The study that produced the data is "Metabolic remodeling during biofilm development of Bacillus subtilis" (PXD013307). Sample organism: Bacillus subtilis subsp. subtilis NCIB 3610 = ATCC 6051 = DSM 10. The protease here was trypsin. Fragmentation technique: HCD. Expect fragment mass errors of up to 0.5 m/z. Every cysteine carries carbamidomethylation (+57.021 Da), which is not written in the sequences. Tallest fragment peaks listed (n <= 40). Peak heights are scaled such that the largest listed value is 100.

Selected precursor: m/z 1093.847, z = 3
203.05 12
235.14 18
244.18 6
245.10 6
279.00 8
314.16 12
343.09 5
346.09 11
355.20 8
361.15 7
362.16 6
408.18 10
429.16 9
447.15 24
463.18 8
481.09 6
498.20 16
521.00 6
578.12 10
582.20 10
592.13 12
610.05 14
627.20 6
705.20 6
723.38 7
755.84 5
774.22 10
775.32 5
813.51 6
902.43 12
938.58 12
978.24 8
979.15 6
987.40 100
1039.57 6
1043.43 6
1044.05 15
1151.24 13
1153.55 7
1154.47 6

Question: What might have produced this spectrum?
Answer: TTEDYIEQDVLPHIDDIENHQFEHSVR (prob. 0.99)

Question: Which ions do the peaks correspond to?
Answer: 987.40 y(16)²⁺ | 447.15 b(4) | 498.20 y(4) | 610.05 b(5) | 203.05 b(2) | 938.58 y(15)²⁺ | 902.43 y(7) | 592.13 b(5)-H2O | 314.16 y(5)²⁺ or b(3)-H2O | 774.22 y(6) | 582.20 a(5) | 429.16 b(4)-H2O | 723.38 b(6) | 361.15 y(3) | 1153.55 y(9) | 1039.57 y(8) | 813.51 y(13)²⁺ | 627.20 y(5) | 1154.47 y(9) M+1 | 1043.43 y(17)²⁺ | 705.20 b(6)-H2O | 343.09 y(3)-H2O | 775.32 y(6) M+1 | 755.84 y(12)²⁺

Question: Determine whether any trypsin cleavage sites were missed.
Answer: Missed sites: 0.

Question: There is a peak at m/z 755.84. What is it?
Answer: At m/z 755.84 the ion is y(12)²⁺, which denotes the last 12 residues (DIENHQFEHSVR), charge 2+.

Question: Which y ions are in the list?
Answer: y3, y4, y5, y6, y7, y8, y9, y12, y13, y15, y16 and y17.

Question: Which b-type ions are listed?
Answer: b2, b4, b5 and b6.